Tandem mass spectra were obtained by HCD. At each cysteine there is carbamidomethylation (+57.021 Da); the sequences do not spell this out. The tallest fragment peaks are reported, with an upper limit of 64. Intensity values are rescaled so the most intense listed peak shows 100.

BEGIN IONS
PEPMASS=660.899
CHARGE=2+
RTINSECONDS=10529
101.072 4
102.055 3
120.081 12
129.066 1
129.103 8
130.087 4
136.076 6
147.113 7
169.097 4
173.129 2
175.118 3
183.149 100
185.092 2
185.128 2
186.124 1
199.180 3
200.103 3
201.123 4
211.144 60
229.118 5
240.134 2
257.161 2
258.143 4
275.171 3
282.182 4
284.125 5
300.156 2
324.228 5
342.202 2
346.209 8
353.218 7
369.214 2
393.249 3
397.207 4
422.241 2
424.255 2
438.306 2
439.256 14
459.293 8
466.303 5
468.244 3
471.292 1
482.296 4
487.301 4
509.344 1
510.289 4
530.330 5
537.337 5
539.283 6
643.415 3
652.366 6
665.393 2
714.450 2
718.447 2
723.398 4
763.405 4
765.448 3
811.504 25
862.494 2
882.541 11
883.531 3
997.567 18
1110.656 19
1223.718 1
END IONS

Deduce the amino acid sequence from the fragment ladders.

Neutral mass 1319.783 Da (precursor m/z 660.899, 2+).

The y-ion series, read from the C-terminus, with a start of 19.018 (water plus a proton):
y1 147.113: +128.095 = K
y2 275.171: +128.058 = Q
y3 346.209: +71.038 = A
y4 459.293: +113.084 = L/I
y5 530.330: +71.037 = A
y6 643.415: +113.085 = L/I
y7 714.450: +71.035 = A
y8 811.504: +97.054 = P
y9 882.541: +71.037 = A
y10 997.567: +115.026 = D
y11 1110.656: +113.089 = L/I
Going from the last y ion to the whole peptide (MH+): 210.13 = a gap that fits L/I + P (order open)

For the b series, read from the N-terminus and start from a proton (1.007):
b2 211.144: +210.137 = a gap that fits L/I + P (order open)
b3 324.228: +113.084 = L/I
b4 439.256: +115.028 = D
b5 510.289: +71.033 = A

Partial sequence: <210.137>LDAPALALAQK. Read L as L or I.

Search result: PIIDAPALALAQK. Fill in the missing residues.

210.137: PI, 210.137 by calculation
The peptide's calculated mass is 1319.781 Da.

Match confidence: 99%
Annotation:
- 147.113: y1
- 275.171: y2
- 346.209: y3
- 459.293: y4
- 530.330: y5
- 643.415: y6
- 714.450: y7
- 811.504: y8
- 882.541: y9
- 997.567: y10
- 1110.656: y11
- 211.144: b2
- 324.228: b3
- 439.256: b4
- 510.289: b5
- 129.103: y1-H2O
- 130.087: y1-NH3
- 257.161: y2-H2O
- 258.143: y2-NH3
- 183.149: a2
- 482.296: a5
- 169.097: int(AP)
- 185.128: int(AL)
- 200.103: int(AQ)
- 201.123: int(ID-CO)
- 229.118: int(ID)
- 240.134: int(APA)
- 282.182: int(PAL)
- 284.125: int(DAP)
- 300.156: int(IDA)
- 342.202: int(IID)
- 353.218: int(APAL)
- 397.207: int(IDAP)
- 466.303: int(PALAL)
- 537.337: int(PALALA)
- 101.072: imm Q